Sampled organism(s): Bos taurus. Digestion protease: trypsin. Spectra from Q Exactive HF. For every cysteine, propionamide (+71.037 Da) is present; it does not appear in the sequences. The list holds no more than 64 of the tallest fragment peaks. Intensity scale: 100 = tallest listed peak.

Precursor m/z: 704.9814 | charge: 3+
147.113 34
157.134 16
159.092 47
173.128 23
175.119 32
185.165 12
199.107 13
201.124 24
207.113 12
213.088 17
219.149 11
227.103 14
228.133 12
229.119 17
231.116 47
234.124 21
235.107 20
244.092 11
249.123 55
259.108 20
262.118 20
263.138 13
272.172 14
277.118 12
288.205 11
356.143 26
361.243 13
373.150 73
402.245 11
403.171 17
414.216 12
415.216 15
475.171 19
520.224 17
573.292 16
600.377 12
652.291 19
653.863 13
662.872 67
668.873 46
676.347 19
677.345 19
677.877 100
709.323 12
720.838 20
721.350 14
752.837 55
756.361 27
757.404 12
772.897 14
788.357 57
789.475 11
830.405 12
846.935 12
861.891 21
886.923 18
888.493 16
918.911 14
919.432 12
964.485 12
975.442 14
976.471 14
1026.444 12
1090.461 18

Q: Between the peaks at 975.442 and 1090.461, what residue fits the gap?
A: For a gap of 115.019, the match is aspartate (D), with residue mass 115.027.

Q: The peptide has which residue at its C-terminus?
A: That is lysine (K).

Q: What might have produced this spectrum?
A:
#1 EFNFASDVLDHWTQM[Oxidation]EK 98%

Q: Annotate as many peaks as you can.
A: 147.113 = y1; 159.092 = imm W; 249.123 = a2; 259.108 = b2-H2O; 277.118 = b2; 373.150 = b3-H2O; 415.216 = int. SDVL; 652.291 = y5; 709.323 = y11 2+; 720.838 = y12-CH4SO 2+; 752.837 = y12 2+; 756.361 = y13-CH4SO 2+; 788.357 = y13 2+; 861.891 = y14 2+; 918.911 = y15 2+; 975.442 = y7; 1090.461 = y8

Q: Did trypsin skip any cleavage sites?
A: Missed sites: 0.

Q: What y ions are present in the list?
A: y1, y5, y7, y8, y11, y12, y13, y14 and y15.

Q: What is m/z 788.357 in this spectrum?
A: m/z 788.357 is y13 2+: the last 13 residues (ASDVLDHWTQMEK), charge 2+.